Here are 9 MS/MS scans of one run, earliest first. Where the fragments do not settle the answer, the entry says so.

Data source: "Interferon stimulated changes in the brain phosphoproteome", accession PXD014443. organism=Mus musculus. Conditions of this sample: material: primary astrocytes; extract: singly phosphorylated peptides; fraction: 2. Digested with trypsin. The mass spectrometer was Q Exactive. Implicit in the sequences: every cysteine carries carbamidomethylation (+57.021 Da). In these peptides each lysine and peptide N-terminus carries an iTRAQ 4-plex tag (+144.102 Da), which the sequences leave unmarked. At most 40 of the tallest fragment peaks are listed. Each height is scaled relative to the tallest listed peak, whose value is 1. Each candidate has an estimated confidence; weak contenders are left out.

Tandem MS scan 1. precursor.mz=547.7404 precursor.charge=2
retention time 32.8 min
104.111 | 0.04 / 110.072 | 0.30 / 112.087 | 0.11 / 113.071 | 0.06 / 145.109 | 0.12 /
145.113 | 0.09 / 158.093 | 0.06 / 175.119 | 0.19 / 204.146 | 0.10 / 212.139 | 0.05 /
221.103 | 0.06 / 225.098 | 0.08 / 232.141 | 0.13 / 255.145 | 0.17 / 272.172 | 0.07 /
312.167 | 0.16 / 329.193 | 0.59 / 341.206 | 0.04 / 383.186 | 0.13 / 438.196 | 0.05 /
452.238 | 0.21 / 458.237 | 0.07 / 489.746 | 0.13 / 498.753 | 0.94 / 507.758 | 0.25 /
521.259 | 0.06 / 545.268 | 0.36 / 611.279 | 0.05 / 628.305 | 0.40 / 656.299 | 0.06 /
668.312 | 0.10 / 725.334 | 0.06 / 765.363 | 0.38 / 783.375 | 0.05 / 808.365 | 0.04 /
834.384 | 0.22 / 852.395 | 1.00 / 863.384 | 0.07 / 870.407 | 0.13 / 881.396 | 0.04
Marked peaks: y_1 +R = 175.119, y_2 +P = 272.172, y_3 +G = 329.193, y_4 +E = 458.237, y_5 +S = 545.268, b_1 +S = 232.141, y_1-NH3 = 158.093, y_2-NH3 = 255.145, y_3-NH3 = 312.167, y_6-H3PO4 = 628.305, y_7-H3PO4 = 765.363, y_7-H3PO4^2 = 383.186, b_3-H3PO4 = 452.238, b_5-H3PO4 = 668.312, b_6-H3PO4 = 725.334, a_1 = 204.146, a_2 = 341.206, p-H3PO4^2 = 498.753, H immonium = 110.072, R-NH3 immonium = 112.087, tag ion = 145.109
Sequence: SHT(ph)SEGPR (firm)

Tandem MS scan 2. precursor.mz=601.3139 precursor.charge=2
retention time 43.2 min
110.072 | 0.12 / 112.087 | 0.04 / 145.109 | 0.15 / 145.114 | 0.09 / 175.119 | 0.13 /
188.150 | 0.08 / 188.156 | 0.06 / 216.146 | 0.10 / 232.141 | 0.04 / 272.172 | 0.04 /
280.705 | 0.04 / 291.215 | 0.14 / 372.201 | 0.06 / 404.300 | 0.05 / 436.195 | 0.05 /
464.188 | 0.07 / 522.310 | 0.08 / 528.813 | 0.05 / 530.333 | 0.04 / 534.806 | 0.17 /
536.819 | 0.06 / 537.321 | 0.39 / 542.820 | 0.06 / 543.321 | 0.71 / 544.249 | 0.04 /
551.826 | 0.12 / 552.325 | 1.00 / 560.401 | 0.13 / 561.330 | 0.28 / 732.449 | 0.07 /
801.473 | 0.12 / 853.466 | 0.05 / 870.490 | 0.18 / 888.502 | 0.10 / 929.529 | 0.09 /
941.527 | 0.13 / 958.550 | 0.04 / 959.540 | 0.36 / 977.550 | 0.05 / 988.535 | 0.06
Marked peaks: y_1 +K = 291.215, y_2 +L = 404.300, y_3 +R = 560.401, y_5 +GD = 732.449, b_1 +A = 216.146, y_6-H3PO4 = 801.473, y_7-H3PO4 = 888.502, b_3-H3PO4 = 372.201, b_5-H3PO4 = 544.249, a_1 = 188.150, p-H3PO4^2 = 552.325, R-NH3 immonium = 112.087, tag ion = 145.109
Sequence: ASS(ph)GDRLK (good); AS(ph)SGDRLK (speculative)

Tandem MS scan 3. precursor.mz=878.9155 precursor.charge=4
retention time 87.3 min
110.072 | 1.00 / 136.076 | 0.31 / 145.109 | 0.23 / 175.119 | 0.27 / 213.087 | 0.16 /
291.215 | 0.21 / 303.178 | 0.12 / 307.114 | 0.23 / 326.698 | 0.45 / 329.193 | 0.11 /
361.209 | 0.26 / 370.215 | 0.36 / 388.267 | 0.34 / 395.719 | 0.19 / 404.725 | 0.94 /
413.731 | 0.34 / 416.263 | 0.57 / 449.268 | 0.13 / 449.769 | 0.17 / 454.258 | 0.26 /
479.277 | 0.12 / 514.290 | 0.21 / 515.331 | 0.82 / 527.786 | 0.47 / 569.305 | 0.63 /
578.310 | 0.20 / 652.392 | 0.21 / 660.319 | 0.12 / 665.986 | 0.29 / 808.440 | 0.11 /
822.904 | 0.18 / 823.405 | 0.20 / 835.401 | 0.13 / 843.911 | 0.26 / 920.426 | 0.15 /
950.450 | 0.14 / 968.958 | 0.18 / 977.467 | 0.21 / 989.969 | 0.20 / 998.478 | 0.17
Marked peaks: y_1 +R = 175.119, y_3 +PG = 329.193, y_8^2 = 449.769, y_9^2 +E = 514.290, b_2 +SA = 303.178, b_3 +L = 416.263, b_4 +V = 515.331, b_5 +H = 652.392, b_5^2 = 326.698, b_6^2 +S = 370.215, b_7^2 +S = 413.731, b_9^2 +VE = 527.786, b_10^2 +T = 578.310, y_16-H3PO4^2 = 843.911, y_19-H3PO4^2 = 998.478, b_6-H2O^2 = 361.209, b_7-H2O = 808.440, b_7-H2O^2 = 404.725, b_8-H2O^2 = 454.258, b_10-H2O^2 = 569.305, a_3 = 388.267, internal PD = 213.087, H immonium = 110.072, Y immonium = 136.076, tag ion = 145.109
Sequence: SALVHSSVETYTPPDTS(ph)SASEDEGSLRRPGR (speculative); SALVHSSVETYTPPDTSSAS(ph)EDEGSLRRPGR (speculative); SALVHSSVETYTPPDTSS(ph)ASEDEGSLRRPGR (speculative); SALVHSSVETYTPPDT(ph)SSASEDEGSLRRPGR (speculative)

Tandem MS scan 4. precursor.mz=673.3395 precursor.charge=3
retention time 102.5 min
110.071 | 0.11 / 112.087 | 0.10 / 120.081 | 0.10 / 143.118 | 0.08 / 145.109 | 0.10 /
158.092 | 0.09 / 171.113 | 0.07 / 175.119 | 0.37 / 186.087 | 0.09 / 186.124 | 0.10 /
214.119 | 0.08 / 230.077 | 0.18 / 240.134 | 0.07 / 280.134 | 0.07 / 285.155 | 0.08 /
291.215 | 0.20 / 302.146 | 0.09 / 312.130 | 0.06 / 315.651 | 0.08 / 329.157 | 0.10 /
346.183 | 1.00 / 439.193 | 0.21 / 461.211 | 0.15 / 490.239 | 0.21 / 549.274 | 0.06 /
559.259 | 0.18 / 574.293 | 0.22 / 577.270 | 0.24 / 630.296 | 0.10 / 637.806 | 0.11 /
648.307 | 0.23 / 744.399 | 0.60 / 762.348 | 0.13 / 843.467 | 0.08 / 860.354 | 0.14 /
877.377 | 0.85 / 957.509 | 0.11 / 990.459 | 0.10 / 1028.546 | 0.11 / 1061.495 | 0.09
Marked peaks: y_1 +R = 175.119, y_3 +GN = 346.183, y_4 +D = 461.211, y_5 +I = 574.293, y_7 +AV = 744.399, y_8 +V = 843.467, y_9 +N = 957.509, y_10 +A = 1028.546, b_4 = 490.239, b_5 +S = 577.270, b_6 +A = 648.307, b_7 +N = 762.348, b_8 +D = 877.377, b_9 +L = 990.459, b_10 +A = 1061.495, y_1-NH3 = 158.092, y_3-NH3 = 329.157, b_5-H2O = 559.259, b_6-H2O = 630.296, b_8-NH3 = 860.354, a_5 = 549.274, internal VA-CO = 143.118, internal VA = 171.113, internal AN = 186.087, internal NV-CO = 186.124, internal NV = 214.119, internal ND = 230.077, internal ANV = 285.155, R-NH3 immonium = 112.087, tag ion = 145.109
Sequence: SSGNSANDLANVAVIDGNR (firm)

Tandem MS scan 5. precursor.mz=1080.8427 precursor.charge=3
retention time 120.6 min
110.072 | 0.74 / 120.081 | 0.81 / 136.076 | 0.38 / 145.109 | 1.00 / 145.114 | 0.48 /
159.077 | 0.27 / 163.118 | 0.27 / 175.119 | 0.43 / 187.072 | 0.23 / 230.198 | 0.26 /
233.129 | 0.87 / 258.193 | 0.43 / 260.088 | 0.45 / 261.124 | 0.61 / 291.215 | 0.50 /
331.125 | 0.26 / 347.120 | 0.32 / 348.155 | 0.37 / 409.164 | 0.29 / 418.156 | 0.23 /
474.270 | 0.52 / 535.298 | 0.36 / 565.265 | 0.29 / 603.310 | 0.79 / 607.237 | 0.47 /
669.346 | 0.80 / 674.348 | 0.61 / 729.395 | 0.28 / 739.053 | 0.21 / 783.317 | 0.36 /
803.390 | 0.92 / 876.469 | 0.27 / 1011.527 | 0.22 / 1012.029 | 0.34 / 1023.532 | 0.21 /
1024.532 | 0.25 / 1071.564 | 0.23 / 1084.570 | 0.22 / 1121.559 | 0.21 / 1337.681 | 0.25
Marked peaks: y_8 = 783.317, b_1 +L = 258.193, b_3 +SE = 474.270, b_4 +E = 603.310, b_5 +A = 674.348, b_6 +E = 803.390, y_2-H2O = 159.077, y_4-H2O = 331.125, y_5-H2O = 418.156, b_11-H3PO4 = 1337.681, b_11-H3PO4^2 = 669.346, a_1 = 230.198, internal DA = 187.072, internal PY-CO = 233.129, internal SGD = 260.088, internal PY = 261.124, internal SSGD = 347.120, internal PYS = 348.155, internal PYSSGD = 607.237, F immonium = 120.081, Y immonium = 136.076, tag ion = 145.109
Sequence: LSEEAEPRPTT(ph)PSKASNFFPYSSGDAS (fair); LSEEAEPRPT(ph)TPSKASNFFPYSSGDAS (speculative)

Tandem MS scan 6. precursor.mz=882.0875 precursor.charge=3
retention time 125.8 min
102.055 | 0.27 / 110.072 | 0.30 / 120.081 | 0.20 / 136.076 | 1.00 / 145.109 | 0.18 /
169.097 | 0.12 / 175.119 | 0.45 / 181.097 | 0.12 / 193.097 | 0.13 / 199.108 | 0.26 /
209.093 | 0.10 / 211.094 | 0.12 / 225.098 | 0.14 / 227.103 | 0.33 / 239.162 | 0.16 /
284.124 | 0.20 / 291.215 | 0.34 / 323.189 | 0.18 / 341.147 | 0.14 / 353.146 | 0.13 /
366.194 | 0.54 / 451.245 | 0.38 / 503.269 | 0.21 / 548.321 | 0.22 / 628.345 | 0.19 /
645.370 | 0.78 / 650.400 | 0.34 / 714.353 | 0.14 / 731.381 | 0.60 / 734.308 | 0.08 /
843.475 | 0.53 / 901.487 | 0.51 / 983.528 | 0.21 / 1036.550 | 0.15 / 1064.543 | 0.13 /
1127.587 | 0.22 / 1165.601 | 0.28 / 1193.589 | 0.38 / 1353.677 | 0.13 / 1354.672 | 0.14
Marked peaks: y_1 +R = 175.119, y_4 +PYL = 548.321, y_5 +P = 645.370, y_5^2 = 323.189, y_7 +PT = 843.475, b_3 +RSD = 503.269, b_5 +LD = 731.381, b_5^2 = 366.194, b_7 +LG = 901.487, b_7^2 = 451.245, b_8 +Y = 1064.543, b_9 +E = 1193.589, y_5-NH3 = 628.345, y_9-H3PO4 = 983.528, y_11-H3PO4 = 1127.587, y_13-H3PO4 = 1353.677, b_5-NH3 = 714.353, a_8 = 1036.550, a_9 = 1165.601, internal PT-H2O = 181.097, internal PT = 199.108, internal EP-H2O = 209.093, internal EP = 227.103, internal PEG = 284.124, E immonium = 102.055, Y immonium = 136.076, tag ion = 145.109, y_13-H3PO4 isotope = 1354.672
Sequence: RSDLDLGYEPEGSAS(ph)PTPPYLR (good)

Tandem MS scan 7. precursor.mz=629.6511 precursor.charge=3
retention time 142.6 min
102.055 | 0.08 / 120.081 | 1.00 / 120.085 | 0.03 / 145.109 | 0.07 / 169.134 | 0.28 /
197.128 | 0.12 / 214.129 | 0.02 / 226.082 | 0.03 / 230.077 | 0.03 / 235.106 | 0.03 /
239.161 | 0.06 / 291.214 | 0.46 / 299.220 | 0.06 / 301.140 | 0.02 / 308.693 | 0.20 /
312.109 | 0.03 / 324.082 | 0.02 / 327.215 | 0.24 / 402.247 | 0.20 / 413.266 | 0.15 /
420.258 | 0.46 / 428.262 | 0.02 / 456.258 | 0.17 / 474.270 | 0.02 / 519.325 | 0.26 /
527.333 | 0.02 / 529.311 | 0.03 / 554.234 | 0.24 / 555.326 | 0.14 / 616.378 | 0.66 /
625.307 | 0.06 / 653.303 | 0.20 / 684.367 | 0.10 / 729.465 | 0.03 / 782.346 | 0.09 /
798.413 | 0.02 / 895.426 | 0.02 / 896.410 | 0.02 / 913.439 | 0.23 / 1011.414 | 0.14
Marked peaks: y_1 +K = 291.214, y_2 +E = 420.258, y_3 +V = 519.325, y_4 +P = 616.378, y_4^2 = 308.693, y_5 +L = 729.465, b_1 +S(ph) = 312.109, b_3 +IE = 554.234, b_4 +V = 653.303, b_5 +E = 782.346, b_7 +ND = 1011.414, y_2-H2O = 402.247, b_2-H3PO4 = 327.215, b_3-H3PO4 = 456.258, b_4-H3PO4 = 555.326, b_5-H3PO4 = 684.367, b_6-H3PO4 = 798.413, b_7-H3PO4 = 913.439, a_4 = 625.307, internal PV-CO = 169.134, internal PV = 197.128, internal ND = 230.077, E immonium = 102.055, F immonium = 120.081, tag ion = 145.109
Sequence: S(ph)IEVENDFLPVEK (firm)

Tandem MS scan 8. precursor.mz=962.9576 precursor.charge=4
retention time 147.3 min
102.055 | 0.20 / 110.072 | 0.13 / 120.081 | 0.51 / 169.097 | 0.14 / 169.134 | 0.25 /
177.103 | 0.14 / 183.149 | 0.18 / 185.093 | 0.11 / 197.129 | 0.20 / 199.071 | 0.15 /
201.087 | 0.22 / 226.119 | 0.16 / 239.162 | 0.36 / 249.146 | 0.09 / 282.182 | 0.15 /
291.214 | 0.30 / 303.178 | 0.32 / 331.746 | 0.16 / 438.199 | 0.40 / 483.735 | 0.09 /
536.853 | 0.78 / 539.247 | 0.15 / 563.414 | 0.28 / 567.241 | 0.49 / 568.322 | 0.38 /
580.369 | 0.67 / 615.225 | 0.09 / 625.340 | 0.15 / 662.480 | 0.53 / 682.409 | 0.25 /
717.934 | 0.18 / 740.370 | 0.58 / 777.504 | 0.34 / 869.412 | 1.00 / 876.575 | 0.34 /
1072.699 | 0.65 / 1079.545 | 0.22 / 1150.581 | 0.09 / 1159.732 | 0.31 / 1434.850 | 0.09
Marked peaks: y_1 +K = 291.214, y_2 +K = 563.414, y_3 +V = 662.480, y_3^2 = 331.746, y_4 +D = 777.504, y_5 +V = 876.575, y_7 +PV = 1072.699, y_7^2 = 536.853, y_8 +S = 1159.732, y_8^2 = 580.369, y_10^2 +GF = 682.409, y_11 +A = 1434.850, y_11^2 = 717.934, b_2 +SA = 303.178, b_5 +PPA = 568.322, b_6 +G = 625.340, b_7 +D = 740.370, b_8 +E = 869.412, b_10 +PL = 1079.545, b_11 +A = 1150.581, internal AP = 169.097, internal PV-CO = 169.134, internal SP = 185.093, internal PV = 197.129, internal AE = 201.087, internal PAG = 226.119, internal PLA = 282.182, internal PPAGD = 438.199, internal PPAGDE = 567.241, E immonium = 102.055, F immonium = 120.081
Sequence: SAPPAGDEPLAETES(ph)ES(ph)EAELAGFSPVVDVKK (tentative); SAPPAGDEPLAET(ph)ES(ph)ESEAELAGFSPVVDVKK (speculative); SAPPAGDEPLAET(ph)ESES(ph)EAELAGFSPVVDVKK (speculative)

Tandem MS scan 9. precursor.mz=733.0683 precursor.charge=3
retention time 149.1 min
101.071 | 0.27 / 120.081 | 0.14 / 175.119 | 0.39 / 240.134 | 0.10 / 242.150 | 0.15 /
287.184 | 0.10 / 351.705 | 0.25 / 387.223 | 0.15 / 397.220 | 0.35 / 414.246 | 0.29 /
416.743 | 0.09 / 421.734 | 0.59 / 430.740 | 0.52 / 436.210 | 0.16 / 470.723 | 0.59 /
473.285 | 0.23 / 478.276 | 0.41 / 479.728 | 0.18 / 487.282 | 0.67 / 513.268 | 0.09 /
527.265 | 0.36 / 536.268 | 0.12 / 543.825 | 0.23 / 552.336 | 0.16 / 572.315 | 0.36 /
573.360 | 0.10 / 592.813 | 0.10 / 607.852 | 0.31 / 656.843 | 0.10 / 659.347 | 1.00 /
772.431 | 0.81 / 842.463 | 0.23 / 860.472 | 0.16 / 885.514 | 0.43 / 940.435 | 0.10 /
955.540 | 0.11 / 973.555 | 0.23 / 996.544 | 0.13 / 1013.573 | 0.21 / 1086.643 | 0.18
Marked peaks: y_1 +R = 175.119, y_4 +PAA = 414.246, y_6 +GT = 572.315, y_7 +S = 659.347, y_8 +L = 772.431, y_9 +L = 885.514, y_10 +Q = 1013.573, b_5^2 = 436.210, b_6^2 +S = 479.728, b_7^2 +L = 536.268, b_8^2 +L = 592.813, b_9^2 +Q = 656.843, y_4-NH3 = 397.220, y_10-NH3 = 996.544, b_3-H3PO4 = 573.360, b_3-H3PO4^2 = 287.184, b_4-H3PO4^2 = 351.705, b_5-H3PO4^2 = 387.223, b_6-H3PO4 = 860.472, b_6-H2O = 940.435, b_6-H3PO4^2 = 430.740, b_6-H2O^2 = 470.723, b_7-H3PO4 = 973.555, b_7-H3PO4^2 = 487.282, b_7-H2O^2 = 527.265, b_8-H3PO4 = 1086.643, b_8-H3PO4^2 = 543.825, b_9-H3PO4^2 = 607.852, internal PAA = 240.134, internal LQ = 242.150, Q immonium = 101.071
Sequence: S(ph)KSEASLLQLLSGTPAAR (tentative); SKS(ph)EASLLQLLSGTPAAR (tentative)